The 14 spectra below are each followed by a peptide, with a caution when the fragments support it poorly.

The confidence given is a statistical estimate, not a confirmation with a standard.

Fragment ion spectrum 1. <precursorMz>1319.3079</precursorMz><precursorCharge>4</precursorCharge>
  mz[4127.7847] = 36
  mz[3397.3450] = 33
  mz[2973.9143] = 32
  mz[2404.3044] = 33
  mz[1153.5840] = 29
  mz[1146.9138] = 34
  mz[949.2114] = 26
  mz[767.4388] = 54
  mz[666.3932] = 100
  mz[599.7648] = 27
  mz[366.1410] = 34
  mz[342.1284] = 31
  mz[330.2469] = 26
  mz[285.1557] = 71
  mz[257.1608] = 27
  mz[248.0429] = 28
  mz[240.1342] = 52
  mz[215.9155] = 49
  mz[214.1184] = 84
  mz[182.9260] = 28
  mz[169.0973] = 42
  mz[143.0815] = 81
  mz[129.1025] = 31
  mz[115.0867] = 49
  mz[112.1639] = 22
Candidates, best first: unknown

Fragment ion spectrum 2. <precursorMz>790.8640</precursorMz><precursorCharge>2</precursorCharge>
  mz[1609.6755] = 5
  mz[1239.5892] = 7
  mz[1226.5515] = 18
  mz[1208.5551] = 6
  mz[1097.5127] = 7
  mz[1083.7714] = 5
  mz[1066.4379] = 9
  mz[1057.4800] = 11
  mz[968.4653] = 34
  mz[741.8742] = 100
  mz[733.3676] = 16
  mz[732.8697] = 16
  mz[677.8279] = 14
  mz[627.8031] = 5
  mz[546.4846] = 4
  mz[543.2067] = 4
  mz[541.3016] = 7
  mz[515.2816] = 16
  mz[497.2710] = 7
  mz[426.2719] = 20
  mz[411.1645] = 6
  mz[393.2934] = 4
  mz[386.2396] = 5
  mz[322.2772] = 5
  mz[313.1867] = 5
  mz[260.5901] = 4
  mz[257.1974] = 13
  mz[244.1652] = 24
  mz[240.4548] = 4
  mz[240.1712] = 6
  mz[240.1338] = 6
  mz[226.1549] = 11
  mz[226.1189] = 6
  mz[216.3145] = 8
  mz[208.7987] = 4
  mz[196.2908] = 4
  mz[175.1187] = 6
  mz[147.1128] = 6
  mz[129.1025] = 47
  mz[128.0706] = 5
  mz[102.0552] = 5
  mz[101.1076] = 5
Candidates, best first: unidentified

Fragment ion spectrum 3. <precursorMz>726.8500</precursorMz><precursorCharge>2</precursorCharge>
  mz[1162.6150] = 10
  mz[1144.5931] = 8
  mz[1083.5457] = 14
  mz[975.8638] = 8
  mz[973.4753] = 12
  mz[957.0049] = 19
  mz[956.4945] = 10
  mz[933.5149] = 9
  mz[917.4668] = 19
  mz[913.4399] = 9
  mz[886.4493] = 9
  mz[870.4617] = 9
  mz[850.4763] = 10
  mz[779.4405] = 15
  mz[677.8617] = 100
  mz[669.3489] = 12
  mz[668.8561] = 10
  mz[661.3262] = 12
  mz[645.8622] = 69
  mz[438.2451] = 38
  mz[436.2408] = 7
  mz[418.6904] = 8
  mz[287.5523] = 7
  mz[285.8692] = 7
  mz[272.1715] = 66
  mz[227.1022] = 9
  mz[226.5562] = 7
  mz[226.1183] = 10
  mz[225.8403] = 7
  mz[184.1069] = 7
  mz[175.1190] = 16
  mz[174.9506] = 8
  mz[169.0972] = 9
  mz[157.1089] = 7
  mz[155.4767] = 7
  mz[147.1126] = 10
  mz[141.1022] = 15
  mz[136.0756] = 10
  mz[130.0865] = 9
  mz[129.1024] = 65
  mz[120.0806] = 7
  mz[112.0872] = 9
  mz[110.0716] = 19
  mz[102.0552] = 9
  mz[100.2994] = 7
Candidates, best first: no peptide assigned

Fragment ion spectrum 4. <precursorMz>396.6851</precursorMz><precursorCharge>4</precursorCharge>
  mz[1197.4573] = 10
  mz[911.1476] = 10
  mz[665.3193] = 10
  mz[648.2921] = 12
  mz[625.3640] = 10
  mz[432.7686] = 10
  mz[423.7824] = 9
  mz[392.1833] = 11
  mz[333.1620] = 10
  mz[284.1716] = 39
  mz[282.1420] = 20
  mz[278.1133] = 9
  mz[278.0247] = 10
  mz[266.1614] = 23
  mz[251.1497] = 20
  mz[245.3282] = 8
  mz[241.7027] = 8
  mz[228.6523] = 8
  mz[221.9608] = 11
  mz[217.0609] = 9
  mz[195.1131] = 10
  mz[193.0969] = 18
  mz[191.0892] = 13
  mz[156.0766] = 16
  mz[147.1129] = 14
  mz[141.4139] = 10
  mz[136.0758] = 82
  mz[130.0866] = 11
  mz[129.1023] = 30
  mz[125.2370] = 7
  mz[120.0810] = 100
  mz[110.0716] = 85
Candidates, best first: unidentified

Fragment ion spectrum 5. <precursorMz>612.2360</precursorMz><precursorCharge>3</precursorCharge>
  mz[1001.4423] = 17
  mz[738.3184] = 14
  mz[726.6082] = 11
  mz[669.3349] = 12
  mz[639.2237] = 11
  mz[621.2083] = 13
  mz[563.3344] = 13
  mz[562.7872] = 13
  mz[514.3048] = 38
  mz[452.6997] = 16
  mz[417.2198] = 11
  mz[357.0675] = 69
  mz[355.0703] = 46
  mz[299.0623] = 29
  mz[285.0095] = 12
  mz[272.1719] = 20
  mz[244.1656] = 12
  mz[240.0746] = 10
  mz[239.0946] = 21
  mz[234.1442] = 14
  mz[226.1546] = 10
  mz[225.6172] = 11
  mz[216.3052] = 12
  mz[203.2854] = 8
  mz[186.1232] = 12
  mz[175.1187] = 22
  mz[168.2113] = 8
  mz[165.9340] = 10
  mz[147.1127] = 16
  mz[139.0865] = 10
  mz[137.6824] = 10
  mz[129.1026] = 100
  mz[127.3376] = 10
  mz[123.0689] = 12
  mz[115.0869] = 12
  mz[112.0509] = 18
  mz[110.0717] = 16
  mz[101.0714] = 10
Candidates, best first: no peptide assigned

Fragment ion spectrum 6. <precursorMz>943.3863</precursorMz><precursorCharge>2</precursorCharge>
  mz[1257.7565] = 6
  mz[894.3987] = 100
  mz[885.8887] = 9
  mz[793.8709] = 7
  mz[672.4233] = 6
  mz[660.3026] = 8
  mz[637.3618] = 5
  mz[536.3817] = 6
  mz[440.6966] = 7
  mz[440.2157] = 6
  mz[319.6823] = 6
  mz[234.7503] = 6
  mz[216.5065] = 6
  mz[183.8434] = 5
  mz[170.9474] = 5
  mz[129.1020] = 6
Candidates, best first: no confident match

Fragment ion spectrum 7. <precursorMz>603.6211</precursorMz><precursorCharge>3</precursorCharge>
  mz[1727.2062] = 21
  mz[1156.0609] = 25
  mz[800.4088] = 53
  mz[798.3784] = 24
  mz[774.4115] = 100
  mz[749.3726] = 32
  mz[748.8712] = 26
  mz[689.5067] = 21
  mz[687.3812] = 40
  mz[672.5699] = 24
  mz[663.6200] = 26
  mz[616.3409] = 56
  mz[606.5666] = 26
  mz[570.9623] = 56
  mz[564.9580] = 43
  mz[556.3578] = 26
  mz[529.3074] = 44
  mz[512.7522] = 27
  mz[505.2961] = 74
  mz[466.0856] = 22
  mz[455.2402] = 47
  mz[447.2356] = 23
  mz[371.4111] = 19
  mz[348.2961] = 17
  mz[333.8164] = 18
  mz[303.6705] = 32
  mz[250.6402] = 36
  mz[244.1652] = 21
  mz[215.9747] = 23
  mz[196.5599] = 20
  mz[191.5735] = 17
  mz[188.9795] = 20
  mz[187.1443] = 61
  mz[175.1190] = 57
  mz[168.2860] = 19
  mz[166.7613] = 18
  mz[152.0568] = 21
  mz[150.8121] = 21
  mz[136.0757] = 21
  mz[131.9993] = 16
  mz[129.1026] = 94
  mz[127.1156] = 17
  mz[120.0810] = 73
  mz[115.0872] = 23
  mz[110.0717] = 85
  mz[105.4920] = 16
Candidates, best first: not identified

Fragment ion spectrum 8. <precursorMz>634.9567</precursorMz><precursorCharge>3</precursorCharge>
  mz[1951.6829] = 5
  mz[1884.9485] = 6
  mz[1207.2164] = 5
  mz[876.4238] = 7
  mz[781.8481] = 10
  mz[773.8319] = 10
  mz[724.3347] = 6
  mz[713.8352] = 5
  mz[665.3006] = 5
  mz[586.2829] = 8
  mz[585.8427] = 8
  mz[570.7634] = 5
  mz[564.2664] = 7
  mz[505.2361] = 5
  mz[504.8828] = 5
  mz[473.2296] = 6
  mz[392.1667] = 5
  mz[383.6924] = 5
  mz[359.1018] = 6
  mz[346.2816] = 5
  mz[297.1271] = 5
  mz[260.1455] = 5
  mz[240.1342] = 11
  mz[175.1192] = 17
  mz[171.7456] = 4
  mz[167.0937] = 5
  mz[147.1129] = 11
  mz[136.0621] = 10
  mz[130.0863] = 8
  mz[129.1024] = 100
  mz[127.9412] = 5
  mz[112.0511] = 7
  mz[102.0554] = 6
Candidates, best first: unidentified

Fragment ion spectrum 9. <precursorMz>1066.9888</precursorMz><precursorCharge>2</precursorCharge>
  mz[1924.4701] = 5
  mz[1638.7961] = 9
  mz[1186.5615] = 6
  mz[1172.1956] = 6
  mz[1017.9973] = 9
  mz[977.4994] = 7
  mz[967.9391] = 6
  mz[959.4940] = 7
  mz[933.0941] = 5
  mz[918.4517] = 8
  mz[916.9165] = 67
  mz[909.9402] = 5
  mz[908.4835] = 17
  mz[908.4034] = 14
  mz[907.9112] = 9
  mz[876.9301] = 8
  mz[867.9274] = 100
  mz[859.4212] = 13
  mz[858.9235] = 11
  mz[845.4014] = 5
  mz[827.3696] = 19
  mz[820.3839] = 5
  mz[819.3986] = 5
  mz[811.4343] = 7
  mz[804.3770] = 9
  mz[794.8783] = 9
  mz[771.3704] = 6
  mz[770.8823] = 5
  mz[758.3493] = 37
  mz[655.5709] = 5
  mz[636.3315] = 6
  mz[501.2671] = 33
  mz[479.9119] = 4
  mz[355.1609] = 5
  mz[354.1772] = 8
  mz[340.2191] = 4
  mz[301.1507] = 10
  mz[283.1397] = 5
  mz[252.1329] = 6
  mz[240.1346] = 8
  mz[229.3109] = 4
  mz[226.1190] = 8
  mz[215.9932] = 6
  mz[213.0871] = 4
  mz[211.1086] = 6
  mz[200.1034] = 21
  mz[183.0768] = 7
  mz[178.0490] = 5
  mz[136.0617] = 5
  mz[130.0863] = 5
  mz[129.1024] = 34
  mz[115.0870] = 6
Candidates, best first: unidentified

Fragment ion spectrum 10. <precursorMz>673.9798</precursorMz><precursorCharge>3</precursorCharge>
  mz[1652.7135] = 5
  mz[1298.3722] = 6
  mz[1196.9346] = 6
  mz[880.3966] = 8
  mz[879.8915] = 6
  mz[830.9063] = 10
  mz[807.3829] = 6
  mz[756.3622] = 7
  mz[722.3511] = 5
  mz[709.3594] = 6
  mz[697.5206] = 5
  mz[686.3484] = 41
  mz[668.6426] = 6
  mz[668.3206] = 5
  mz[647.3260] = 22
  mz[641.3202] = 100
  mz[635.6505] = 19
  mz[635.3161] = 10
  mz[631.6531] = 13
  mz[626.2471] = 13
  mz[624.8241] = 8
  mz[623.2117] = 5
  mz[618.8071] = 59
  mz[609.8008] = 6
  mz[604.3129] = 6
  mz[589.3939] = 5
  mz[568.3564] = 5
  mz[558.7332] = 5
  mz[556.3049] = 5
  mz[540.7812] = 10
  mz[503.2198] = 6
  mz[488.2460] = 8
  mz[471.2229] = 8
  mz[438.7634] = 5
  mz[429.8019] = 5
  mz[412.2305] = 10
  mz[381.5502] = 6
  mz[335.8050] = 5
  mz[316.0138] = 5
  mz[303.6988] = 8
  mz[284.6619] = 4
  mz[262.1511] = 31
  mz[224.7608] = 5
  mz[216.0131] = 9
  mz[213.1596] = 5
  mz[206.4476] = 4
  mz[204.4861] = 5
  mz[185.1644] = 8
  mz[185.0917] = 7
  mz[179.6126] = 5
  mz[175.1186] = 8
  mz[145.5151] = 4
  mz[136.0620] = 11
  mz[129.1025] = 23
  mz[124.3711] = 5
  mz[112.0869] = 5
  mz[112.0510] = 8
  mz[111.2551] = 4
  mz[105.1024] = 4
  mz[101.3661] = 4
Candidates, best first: unidentified

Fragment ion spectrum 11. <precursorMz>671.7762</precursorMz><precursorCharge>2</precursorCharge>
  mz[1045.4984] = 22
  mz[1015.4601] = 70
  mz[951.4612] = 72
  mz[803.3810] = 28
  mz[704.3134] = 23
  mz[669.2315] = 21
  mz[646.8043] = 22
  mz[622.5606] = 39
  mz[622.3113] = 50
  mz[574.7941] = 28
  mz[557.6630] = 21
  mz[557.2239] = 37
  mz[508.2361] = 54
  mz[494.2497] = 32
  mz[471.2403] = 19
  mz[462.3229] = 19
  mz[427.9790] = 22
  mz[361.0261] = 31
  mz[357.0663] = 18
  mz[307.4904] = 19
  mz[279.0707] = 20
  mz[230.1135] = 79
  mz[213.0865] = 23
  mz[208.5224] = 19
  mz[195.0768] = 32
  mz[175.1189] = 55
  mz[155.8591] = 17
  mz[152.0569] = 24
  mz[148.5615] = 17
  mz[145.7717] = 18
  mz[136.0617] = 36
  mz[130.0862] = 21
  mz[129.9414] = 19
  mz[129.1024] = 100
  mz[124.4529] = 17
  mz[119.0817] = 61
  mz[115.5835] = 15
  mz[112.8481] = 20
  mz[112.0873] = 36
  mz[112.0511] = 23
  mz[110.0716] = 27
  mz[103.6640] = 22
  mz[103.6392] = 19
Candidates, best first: not identified

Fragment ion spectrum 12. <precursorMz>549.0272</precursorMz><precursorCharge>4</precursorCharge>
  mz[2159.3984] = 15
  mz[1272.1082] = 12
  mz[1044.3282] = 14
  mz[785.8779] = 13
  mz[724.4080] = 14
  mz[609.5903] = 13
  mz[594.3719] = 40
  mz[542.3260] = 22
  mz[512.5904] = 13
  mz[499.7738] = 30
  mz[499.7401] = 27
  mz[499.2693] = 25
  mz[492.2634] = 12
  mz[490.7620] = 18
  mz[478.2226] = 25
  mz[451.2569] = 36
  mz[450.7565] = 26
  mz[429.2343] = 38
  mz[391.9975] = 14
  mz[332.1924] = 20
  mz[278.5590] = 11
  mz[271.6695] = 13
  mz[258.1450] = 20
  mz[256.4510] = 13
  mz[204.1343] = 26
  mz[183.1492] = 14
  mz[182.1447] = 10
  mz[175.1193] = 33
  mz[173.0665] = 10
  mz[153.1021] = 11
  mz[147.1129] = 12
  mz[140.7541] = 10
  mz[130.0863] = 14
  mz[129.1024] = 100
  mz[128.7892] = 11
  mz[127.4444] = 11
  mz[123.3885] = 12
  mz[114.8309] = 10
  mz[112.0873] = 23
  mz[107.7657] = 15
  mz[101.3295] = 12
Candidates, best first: no reliable match

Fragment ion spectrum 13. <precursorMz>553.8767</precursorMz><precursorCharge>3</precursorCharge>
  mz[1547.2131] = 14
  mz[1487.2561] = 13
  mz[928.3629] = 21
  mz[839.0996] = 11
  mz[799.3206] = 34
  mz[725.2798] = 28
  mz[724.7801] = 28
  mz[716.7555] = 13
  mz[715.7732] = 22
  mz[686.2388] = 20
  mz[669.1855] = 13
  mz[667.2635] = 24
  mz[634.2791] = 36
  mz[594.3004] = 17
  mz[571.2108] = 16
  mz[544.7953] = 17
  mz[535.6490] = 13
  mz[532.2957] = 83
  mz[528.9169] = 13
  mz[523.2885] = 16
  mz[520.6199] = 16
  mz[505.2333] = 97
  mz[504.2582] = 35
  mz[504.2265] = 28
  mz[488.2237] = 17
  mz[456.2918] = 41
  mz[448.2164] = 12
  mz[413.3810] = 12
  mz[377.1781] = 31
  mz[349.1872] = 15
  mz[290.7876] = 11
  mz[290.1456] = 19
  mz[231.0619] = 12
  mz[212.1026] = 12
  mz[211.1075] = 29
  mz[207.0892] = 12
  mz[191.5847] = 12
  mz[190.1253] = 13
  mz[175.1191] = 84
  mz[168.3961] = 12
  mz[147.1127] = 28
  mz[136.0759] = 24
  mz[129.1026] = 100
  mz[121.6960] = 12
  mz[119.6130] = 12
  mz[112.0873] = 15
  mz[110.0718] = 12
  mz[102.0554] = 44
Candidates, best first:
1. KES(+79.97)C(+57.02)FELT(+79.97)SQDR	0.95
Protein's organism: Homo sapiens
Fragment assignments: 175.1191: y1, 290.1456: y2, 505.2333: y4, 686.2388: y5, 799.3206: y6, 928.3629: y7, 488.2237: y4-NH3, 634.2791: b5-H3PO4, 571.2108: int(FELT(+79.97)), 102.0554: imm E, 112.0873: imm R-NH3

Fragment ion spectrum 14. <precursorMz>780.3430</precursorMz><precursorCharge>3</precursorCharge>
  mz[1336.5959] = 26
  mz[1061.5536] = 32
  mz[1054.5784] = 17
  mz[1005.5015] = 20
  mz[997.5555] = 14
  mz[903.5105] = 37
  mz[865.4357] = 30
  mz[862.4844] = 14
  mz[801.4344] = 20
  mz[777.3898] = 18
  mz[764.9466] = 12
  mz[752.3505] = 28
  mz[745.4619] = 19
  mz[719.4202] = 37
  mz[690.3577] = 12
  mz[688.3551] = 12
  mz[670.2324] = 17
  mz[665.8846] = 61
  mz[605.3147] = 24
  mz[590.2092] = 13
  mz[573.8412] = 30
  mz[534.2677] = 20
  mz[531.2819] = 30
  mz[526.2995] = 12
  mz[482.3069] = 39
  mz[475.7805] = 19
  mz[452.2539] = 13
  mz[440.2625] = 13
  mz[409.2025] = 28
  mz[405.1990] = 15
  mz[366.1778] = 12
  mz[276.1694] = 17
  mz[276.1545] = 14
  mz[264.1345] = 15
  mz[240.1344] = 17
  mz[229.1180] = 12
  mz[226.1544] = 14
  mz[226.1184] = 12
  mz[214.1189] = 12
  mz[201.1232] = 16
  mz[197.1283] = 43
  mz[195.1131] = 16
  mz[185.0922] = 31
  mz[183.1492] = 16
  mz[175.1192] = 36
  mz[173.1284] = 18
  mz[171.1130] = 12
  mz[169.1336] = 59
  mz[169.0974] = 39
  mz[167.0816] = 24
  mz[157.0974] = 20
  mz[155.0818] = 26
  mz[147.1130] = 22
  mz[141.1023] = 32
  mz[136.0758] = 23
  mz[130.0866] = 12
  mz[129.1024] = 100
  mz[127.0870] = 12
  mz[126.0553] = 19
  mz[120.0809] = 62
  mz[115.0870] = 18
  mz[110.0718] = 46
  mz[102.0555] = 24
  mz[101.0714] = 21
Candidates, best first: no reliable match

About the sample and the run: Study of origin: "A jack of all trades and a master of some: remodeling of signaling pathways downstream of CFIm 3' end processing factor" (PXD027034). Sample origin: Homo sapiens. Instrument: Q Exactive HF.